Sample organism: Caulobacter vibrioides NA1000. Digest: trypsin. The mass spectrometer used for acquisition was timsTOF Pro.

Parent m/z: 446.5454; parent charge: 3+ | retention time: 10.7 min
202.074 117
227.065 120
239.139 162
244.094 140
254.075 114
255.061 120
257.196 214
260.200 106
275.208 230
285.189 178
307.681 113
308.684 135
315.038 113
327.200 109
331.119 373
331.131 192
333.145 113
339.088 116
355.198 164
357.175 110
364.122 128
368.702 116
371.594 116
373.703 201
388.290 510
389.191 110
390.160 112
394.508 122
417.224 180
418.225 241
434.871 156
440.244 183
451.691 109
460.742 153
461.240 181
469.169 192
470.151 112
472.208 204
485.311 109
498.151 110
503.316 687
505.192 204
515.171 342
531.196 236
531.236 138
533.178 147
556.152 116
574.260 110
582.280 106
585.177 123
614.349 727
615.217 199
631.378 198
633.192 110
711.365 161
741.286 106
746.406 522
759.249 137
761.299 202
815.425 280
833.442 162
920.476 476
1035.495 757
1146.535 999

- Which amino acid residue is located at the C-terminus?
  Lysine, written K.

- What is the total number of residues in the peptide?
  12 amino acid residues.

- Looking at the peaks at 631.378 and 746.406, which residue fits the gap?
  For a gap of 115.028, the match is aspartate (D), with residue mass 115.027.

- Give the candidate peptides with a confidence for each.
  SSQDSSDQDLKK, 99%

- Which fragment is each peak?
  244.094,internal-QD
257.196,y2-H2O
275.208,y2
307.681,y5-NH3++
357.175,internal-QDL
373.703,y6++
388.290,y3
417.224,y7++
460.742,y8++
472.208,internal-DQDL
485.311,y4-H2O
503.316,y4
505.192,b5
582.280,y10++
614.349,y5-NH3
631.378,y5
746.406,y6
815.425,y7-H2O
833.442,y7
920.476,y8
1035.495,y9
1146.535,y10-NH3